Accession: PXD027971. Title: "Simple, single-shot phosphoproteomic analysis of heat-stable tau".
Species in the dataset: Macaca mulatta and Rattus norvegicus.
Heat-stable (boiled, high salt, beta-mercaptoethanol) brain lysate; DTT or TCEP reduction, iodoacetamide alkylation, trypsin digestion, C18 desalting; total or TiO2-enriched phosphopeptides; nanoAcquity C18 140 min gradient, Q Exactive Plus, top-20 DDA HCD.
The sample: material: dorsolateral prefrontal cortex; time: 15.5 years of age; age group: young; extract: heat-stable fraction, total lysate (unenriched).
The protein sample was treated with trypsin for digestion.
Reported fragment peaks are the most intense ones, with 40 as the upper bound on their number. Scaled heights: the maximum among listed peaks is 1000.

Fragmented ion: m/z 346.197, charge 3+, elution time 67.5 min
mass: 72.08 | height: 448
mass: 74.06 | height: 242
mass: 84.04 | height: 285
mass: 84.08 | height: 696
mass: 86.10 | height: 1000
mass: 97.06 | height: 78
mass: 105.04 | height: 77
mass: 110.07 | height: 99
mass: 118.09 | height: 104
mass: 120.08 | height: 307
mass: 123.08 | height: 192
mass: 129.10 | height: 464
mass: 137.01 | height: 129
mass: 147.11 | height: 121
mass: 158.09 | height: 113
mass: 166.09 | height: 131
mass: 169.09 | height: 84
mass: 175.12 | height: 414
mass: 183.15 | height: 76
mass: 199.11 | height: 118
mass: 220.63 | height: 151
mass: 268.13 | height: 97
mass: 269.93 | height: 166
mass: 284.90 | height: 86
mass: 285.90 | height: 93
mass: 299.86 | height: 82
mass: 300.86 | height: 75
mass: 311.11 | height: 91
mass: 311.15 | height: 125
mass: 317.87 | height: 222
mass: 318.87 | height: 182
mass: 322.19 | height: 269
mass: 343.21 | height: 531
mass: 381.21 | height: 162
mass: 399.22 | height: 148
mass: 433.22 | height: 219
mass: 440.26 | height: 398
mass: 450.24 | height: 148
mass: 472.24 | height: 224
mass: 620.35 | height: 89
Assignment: TPSLPTPPAR [confident, 99%]
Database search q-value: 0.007; From protein: Microtubule-associated protein tau (MAPT, P57786); Protein positions: 230-239; Organism: Macaca mulatta; Residues the ladder does not order: T1-P2, S3-L4, P5-T6, P8-A9
Fragment annotation: 74.06 a1, 86.10 Imm-L/I, 158.09 y1-NH3, 175.12 y1, 199.11 b2, 220.63 y4++, 268.13 b3-H2O, 343.21 y3, 381.21 b4-H2O, 399.22 b4, 440.26 y4, 620.35 y6-H2O